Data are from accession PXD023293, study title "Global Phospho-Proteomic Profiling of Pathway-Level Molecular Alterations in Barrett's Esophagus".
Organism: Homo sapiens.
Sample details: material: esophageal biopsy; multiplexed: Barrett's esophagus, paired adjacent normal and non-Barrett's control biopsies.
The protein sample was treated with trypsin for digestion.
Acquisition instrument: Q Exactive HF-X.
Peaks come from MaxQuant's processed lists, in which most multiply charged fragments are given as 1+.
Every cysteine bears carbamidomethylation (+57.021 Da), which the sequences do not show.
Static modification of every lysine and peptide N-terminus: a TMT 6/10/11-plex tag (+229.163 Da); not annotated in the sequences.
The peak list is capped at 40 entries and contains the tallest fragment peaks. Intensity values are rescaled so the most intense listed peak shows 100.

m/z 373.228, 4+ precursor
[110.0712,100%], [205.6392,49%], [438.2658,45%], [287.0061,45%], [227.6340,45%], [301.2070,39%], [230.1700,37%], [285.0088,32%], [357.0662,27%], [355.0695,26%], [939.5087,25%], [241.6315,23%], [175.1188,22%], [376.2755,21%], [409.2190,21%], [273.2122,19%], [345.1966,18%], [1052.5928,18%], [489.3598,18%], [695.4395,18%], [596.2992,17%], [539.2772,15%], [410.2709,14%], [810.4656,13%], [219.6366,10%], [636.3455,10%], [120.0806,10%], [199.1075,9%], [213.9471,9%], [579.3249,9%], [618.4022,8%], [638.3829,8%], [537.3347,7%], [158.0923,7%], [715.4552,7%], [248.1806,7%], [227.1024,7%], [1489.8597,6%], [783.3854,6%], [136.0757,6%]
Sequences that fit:
* AHVTHPELK (99%)
Modified residues: only the fixed ones | Formula: C62[13C]8H114N16[15N]2O17 | Theoretical neutral mass: 1488.8818 Da | Intensity explained: 40% | Backbone bonds with an ion: 8 of 8 | Neutral mass: 1488.883 Da | Residues the ladder does not order: none
Fragment ions: 110.0712 (imm. H), 438.2658 (b2), 301.2070 (b1), 230.1700 (whole tag), 376.2755 (y1), 273.2122 (a1), 489.3598 (y2), 410.2709 (a2), 219.6366 (b2^2+), 618.4022 (y3), 638.3829 (b4), 537.3347 (b3), 715.4552 (y4)